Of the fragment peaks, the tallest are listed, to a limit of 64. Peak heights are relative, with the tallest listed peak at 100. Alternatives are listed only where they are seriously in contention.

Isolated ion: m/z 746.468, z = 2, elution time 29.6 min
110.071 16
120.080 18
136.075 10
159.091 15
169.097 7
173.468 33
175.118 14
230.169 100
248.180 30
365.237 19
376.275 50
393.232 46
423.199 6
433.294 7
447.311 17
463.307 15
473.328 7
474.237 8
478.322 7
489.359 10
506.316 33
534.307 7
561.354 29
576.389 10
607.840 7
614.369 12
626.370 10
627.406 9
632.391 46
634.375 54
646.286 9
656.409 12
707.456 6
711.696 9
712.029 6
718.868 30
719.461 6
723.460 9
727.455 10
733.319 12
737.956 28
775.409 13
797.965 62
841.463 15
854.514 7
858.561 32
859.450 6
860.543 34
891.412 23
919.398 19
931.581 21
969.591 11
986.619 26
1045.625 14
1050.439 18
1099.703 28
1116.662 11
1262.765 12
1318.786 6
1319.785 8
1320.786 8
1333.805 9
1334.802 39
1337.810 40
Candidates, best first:
1. [TMT6plex]-YLQLLANAK[TMT6plex] (confident, 99%)
Molecular formula: C64[13C]8H120N14[15N]2O17; Matched intensity: 49%; Backbone bonds with an ion: 7 of 8; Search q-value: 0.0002; Source protein: Uncharacterized protein (CTHT_0060200, G0SEZ1); Position in protein: 78-86
Ions assigned: 230.169 = whole tag | 634.375 = b3 | 376.275 = y1 | 632.391 = y4 | 393.232 = b1 | 860.543 = b5 | 506.316 = b2 | 858.561 = y6 | 561.354 = y3 | 1099.703 = y8 | 737.956 = precursor-NH3²⁺ | 986.619 = y7 | 931.581 = b6 | 365.237 = a1 | 447.311 = y2 | 1045.625 = b7 | 969.591 = y7-NH3 | 1116.662 = b8 | 136.075 = immonium Y | 478.322 = a2

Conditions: The analysed material came from Thermochaetoides thermophila. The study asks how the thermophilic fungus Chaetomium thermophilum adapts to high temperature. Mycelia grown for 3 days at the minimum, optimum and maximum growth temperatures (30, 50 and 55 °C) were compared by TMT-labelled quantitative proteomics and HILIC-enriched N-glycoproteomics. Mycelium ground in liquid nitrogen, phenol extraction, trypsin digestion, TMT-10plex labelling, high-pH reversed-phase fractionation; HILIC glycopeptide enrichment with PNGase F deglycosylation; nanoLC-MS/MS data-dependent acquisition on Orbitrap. Sample conditions: strain: CGMCC 3.17990; material: mycelium; medium: CCM medium; time: 3 days growth; temperature: 30, 50 and 55 °C mixed in one TMT set; fraction: 14. Protease: trypsin. Fragmentation was carried out by HCD, with Q Exactive Plus as the instrument.